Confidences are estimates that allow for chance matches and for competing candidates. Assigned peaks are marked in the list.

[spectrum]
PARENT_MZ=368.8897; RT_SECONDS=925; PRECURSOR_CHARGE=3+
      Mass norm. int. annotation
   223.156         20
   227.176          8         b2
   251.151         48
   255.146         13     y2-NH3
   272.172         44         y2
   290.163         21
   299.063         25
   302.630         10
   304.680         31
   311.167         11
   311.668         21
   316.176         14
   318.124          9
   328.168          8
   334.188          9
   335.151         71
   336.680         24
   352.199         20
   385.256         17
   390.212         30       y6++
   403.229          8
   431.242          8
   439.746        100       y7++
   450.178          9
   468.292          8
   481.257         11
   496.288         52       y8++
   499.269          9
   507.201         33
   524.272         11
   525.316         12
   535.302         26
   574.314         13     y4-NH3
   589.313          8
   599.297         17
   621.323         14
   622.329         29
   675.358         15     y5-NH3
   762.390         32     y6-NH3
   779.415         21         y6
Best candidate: LLVSTYRPR, 0.99
Mods: none; Elemental formula: C50H85N15O13; Mass error: +1.9 ppm; Bonds covered: 4 of 8; Protein match: L-dopachrome tautomerase yellow-f2-like (LOC113514800, A0ABM3M9L1); Species: Galleria mellonella

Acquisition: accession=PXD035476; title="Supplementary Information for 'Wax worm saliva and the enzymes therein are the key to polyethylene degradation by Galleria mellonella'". Sample: Galleria mellonella. Experimental condition: material: saliva; time: larva; medium: beeswax. The digesting enzyme was trypsin. Instrument: Q Exactive HF.